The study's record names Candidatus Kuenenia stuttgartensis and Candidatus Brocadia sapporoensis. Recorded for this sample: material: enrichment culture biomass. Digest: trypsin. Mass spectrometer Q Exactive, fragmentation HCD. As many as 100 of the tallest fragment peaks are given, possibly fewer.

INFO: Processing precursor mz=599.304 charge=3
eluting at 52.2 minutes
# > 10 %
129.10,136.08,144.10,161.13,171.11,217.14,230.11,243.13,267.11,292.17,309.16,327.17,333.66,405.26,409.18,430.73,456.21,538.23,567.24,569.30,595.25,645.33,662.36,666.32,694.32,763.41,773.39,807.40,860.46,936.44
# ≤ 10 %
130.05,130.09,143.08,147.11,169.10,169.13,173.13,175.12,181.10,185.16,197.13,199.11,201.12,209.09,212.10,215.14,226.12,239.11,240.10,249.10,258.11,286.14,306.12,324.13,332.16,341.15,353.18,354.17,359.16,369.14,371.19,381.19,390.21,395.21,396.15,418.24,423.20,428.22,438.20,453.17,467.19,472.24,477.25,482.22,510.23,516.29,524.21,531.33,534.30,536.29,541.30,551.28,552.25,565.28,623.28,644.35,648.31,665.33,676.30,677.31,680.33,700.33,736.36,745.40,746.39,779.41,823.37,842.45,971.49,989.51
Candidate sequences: not identified
Neutral mass: 1794.890 Da